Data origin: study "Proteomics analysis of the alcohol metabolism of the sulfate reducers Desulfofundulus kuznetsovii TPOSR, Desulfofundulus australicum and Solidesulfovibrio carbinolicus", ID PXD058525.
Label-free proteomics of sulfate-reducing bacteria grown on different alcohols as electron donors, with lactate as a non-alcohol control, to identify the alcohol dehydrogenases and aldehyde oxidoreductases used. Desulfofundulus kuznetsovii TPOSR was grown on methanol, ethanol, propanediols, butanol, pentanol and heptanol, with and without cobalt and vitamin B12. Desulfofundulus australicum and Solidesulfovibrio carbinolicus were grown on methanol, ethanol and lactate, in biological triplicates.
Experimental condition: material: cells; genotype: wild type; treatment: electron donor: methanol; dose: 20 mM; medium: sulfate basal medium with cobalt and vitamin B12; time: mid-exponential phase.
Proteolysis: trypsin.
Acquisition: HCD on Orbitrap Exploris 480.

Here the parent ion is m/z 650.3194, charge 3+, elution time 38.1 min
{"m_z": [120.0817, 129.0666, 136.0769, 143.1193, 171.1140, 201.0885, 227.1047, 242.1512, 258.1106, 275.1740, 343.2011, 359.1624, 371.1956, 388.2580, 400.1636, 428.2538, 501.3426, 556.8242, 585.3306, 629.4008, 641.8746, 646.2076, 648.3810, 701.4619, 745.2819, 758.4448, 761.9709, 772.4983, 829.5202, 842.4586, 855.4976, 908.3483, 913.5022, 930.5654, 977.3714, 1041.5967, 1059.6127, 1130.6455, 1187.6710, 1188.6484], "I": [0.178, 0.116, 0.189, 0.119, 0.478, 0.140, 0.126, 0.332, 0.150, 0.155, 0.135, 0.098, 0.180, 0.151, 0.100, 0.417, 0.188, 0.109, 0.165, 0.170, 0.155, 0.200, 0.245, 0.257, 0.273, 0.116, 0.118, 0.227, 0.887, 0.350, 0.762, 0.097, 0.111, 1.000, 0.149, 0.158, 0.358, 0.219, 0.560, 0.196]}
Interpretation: DHDDYVYSVPELVELR (high)
Calculated mass: 1947.9214 Da
Precursor mass error: +7.7 ppm
Share of listed intensity explained: 25%
Precursor neutral mass: 1947.936 Da
Residues whose order the peaks leave open: D1-Y5, S8-V9, L12-R16
Peak identities:
mz,ion
136.0769,immonium Y
428.2538,y7++
629.4008,y5
646.2076,b5
745.2819,b6
758.4448,y6
855.4976,y7
908.3483,b7
977.3714,b8-H2O
1041.5967,y9
Looks chimeric with: IGAETGASILLGAK (2+, m/z 650.88): b2 171.1140, b3 242.1512, y3 275.1740, b4 371.1956, y4 388.2580, y5 501.3426, y7 701.4619, y8 772.4983, y9 829.5202, b10 913.5022, y10 930.5654, y11 1059.6127, y12 1130.6455, y13 1187.6710